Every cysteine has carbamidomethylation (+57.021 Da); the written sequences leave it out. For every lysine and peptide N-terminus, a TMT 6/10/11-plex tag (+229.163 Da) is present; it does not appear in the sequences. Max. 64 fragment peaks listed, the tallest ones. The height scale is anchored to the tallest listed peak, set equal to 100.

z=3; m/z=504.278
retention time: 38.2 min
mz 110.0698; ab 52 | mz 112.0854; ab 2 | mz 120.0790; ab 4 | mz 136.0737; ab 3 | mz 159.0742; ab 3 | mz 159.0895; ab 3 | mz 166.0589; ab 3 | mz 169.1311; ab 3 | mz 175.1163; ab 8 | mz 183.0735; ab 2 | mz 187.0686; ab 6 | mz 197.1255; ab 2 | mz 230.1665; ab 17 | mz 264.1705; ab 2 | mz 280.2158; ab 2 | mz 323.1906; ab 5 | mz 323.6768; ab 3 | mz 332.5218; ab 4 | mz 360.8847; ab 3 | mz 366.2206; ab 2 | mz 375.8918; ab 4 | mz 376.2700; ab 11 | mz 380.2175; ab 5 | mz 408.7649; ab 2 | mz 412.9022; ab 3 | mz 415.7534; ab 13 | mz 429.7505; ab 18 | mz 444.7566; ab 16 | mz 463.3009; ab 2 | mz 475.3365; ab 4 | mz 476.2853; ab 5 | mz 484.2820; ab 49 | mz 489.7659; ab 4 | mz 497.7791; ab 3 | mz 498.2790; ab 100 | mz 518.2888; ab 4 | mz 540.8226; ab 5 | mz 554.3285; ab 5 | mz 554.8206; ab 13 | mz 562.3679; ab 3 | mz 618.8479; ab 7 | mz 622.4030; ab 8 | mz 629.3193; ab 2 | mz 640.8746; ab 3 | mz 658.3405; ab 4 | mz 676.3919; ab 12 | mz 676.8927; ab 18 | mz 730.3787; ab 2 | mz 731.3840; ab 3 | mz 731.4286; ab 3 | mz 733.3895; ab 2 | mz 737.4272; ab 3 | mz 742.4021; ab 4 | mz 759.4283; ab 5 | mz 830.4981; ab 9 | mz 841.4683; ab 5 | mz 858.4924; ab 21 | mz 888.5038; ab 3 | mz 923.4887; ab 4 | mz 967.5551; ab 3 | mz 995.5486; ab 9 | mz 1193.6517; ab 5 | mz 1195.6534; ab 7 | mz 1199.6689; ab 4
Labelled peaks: 323.6768 is b3 2+ | 759.4283 is b4 | 380.2175 is b4 2+ | 858.4924 is b5 | 429.7505 is b5 2+ | 995.5486 is b6 | 498.2790 is b6 2+ | 554.8206 is b7 2+ | 618.8479 is b8 2+ | 187.0686 is y2-NH3 | 629.3193 is b3-NH3 | 742.4021 is b4-NH3 | 841.4683 is b5-NH3 | 489.7659 is b6-NH3 2+ | 731.4286 is a4 | 830.4981 is a5 | 967.5551 is a6 | 110.0698 is Imm-H | 112.0854 is Imm-R-NH3 | 230.1665 is tag ion
Peptide matches:
- MREIVHIQAGQ (low, 50%)
- MREIVHLQAGQ (low, 50%)

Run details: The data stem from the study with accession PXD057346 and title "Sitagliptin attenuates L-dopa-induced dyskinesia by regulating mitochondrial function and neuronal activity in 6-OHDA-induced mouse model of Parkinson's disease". Organism(s): Mus musculus. Enzymatic digestion was performed using trypsin. Recorded with HCD fragmentation (instrument: Orbitrap Exploris 240).